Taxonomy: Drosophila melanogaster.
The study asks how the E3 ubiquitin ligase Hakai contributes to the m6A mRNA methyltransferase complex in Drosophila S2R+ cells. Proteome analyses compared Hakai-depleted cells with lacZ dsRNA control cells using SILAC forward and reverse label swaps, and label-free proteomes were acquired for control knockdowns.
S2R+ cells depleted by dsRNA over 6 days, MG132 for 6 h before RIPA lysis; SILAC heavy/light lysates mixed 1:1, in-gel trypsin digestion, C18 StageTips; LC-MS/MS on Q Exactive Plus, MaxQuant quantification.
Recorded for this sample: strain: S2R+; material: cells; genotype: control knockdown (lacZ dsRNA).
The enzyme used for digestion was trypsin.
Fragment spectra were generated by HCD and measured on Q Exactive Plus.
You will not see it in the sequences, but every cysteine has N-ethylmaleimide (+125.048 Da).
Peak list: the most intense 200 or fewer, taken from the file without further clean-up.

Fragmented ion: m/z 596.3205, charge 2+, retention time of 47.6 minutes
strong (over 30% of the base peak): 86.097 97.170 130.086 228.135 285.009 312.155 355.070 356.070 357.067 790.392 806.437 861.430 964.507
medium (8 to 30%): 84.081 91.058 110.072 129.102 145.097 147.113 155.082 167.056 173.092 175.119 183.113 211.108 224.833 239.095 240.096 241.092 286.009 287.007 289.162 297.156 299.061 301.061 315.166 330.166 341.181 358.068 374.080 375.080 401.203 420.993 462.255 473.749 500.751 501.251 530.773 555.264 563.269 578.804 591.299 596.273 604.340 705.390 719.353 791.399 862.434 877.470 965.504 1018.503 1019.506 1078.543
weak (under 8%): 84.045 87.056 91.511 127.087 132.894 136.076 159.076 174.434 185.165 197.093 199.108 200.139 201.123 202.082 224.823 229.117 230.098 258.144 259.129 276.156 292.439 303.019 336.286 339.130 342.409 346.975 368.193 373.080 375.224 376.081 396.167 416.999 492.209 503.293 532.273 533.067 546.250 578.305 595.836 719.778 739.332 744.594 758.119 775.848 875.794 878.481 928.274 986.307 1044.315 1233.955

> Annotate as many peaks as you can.
175.119 y1, 289.162 y2, 503.293 y4, 604.340 y5, 705.390 y6, 806.437 y7, 877.470 y8, 964.507 y9, 1078.543 y10, 228.135 b2, 315.166 b3, 790.392 b8, 473.749 y9-H2O^2+, 530.773 y10-H2O^2+, 211.108 b2-NH3, 297.156 b3-H2O, 368.193 b4-H2O, 200.139 a2, 86.097 Imm-L/I, 87.056 Imm-N, 791.399 b8 isotope, 878.481 y8 isotope, 965.504 y9 isotope

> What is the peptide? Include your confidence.
LNSATTTTINR - firm

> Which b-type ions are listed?
b2, b3 and b8.

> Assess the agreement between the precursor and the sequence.
theoretical_mz=596.3200; error=+0.8 ppm.

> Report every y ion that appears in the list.
y1, y2, y4, y5, y6, y7, y8, y9 and y10.